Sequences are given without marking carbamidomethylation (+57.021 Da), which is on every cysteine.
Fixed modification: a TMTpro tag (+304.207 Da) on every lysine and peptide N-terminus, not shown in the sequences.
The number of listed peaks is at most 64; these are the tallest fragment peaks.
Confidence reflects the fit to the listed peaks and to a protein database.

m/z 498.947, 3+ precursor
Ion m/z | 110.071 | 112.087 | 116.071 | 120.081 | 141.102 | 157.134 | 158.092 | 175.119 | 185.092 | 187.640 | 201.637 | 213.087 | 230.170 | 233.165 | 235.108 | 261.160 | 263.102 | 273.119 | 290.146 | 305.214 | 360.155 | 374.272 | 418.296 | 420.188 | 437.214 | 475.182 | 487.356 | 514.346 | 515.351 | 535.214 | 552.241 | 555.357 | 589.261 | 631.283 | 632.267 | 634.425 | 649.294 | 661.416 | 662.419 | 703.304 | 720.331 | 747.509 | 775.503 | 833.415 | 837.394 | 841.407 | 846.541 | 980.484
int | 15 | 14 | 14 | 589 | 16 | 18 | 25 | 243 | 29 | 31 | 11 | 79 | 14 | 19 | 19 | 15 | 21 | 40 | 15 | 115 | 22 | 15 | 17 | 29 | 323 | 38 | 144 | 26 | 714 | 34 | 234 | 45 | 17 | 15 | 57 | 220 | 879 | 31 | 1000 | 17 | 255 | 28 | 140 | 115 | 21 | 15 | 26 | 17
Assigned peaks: 175.119 y1 +R, 290.146 y2 +D, 437.214 y3 +F, 552.241 y4 +D, 649.294 y5 +P, 720.331 y6 +A, 833.415 y7 +L, 980.484 y8 +F, 515.351 b2 +PL, 662.419 b3 +F, 775.503 b4 +L, 846.541 b5 +A, 158.092 y1-NH3, 273.119 y2-NH3, 420.188 y3-NH3, 535.214 y4-NH3, 631.283 y5-H2O, 632.267 y5-NH3, 703.304 y6-NH3, 374.272 a1, 487.356 a2, 634.425 a3, 747.509 a4, 185.092 PD-CO internal, 213.087 PD internal, 233.165 LF-CO internal, 235.108 DF-CO internal, 261.160 LF internal, 263.102 DF internal, 360.155 PDF internal, 475.182 PDFD internal, 112.087 immonium R-NH3, 120.081 immonium F, 305.214 cleaved tag
Possible identities:
1) PLFLAPDFDR [firm]
Calculated mass: 1493.8203 Da
Explained intensity: 95%
Bonds covered: 8 of 9
Protein: Very-long-chain (3R)-3-hydroxyacyl-CoA dehydratase (Hacd3, A6J5D7)
Location: 100-109
Taxon: Rattus norvegicus
Neutral mass: 1493.819 Da

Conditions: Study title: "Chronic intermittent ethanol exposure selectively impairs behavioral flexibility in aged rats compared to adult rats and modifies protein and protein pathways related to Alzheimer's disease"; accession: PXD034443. Biological source: Rattus norvegicus. Experimental condition: material: hippocampus; time: aged (70 weeks old at start); tmt mix: ethanol gavage and water gavage rats; fraction: 12. The digestion used trypsin. Acquired on Q Exactive HF.